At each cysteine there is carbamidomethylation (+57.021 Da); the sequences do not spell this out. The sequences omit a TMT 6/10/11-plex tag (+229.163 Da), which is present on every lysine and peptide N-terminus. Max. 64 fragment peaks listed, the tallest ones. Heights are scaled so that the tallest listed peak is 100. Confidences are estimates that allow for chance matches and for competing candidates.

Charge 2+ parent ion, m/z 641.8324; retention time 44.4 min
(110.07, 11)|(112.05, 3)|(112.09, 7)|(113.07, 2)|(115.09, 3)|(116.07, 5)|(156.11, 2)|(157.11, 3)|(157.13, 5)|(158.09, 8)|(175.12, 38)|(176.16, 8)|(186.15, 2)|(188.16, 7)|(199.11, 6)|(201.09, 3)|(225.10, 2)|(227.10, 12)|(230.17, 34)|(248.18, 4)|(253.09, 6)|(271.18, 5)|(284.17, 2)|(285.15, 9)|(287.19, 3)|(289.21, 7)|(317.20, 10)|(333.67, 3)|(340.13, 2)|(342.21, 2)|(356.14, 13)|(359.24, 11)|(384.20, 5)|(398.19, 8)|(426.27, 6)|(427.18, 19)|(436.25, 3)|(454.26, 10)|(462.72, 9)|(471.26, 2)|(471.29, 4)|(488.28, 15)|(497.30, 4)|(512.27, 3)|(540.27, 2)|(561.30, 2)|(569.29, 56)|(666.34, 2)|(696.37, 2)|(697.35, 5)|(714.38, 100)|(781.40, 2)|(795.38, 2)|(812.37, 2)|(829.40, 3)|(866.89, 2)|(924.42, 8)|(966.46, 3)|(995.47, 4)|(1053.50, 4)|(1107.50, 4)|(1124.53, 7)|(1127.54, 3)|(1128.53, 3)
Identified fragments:
110.07,immonium H
112.09,immonium R-NH3
157.11,y1-H2O
158.09,y1-NH3
175.12,y1
199.11,int PE-CO
201.09,int EA
225.10,int HD-CO
227.10,int PE
230.17,intact tag
253.09,int HD
271.18,y2-NH3
289.21,a1
317.20,b1
333.67,b4^2+
342.21,y3-NH3
356.14,int PEE
359.24,y3
398.19,b5^2+
426.27,a2
427.18,int PEEA
436.25,b2-H2O
454.26,b2
462.72,b6^2+
471.26,y4-NH3
488.28,y4
540.27,int PEEAI
569.29,b3
666.34,b4
696.37,y6-H2O
697.35,y6-NH3
714.38,y6
795.38,b5
812.37,y7-NH3
829.40,y7
924.42,b6
966.46,y8
995.47,b7
Putative peptide: SHDPEEAIR - 99%
Modifications: only the fixed ones
Calculated monoisotopic mass: 1281.6516 Da
Precursor error: -1.1 ppm
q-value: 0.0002
Order not fixed by the main ion series: none

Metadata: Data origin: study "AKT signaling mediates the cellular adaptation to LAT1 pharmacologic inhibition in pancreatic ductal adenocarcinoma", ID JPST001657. Sample source (organism): Homo sapiens. The protein sample was treated with trypsin for digestion. The mass spectrometer was Q Exactive.